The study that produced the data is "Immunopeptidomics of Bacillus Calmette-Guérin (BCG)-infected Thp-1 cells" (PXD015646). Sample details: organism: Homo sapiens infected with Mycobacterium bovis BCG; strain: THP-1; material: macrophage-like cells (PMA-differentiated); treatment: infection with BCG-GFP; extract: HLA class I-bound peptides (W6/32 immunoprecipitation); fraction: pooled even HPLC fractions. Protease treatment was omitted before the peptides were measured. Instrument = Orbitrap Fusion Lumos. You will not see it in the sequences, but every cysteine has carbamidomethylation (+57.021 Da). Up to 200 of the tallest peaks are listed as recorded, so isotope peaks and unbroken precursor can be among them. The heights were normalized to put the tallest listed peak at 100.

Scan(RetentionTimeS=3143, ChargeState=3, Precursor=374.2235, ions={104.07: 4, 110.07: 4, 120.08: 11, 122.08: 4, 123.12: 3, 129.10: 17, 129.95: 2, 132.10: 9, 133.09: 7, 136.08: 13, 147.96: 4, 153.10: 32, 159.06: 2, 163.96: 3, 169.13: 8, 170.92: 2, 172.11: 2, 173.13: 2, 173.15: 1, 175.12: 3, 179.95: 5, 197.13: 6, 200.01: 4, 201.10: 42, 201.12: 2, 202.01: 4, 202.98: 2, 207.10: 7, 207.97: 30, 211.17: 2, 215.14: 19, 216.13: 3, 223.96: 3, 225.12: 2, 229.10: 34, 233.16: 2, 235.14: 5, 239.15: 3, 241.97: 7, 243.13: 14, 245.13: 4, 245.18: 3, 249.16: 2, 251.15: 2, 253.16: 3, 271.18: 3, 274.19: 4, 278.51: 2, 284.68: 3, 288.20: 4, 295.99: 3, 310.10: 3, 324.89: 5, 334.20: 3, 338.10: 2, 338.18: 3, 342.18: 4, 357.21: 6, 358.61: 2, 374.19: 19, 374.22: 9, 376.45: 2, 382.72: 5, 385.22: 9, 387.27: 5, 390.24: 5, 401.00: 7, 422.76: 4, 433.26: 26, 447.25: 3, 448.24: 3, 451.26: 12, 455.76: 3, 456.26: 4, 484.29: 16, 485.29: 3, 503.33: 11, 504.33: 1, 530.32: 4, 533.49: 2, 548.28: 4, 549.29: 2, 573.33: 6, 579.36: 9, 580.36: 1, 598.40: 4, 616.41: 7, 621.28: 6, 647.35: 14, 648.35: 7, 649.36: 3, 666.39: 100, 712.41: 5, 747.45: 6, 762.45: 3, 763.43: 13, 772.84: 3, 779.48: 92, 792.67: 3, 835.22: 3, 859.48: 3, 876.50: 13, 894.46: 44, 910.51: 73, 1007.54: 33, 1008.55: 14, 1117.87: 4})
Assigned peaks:
338.18 → y2
451.26 → y3
579.36 → y4
666.39 → y5
779.48 → y6
390.24 → y6^2
910.51 → y7
455.76 → y7^2
342.18 → b3
762.45 → y6-17
447.25 → y7-17^2
136.08 → Y immonium
580.36 → y4+i
First choice: IPMISKLRY
Confidence: secure, 99%
Alternative assignments: -
Monoisotopic mass: 1119.6474 Da; Error: +1.1 ppm; Cleavages seen: 6 of 8; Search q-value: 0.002; Protein: Structural maintenance of chromosomes protein 3 (SMC3, Q9UQE7); Measured neutral mass: 1119.649 Da; Order not shown by the fragments: I1-P2, R8-Y9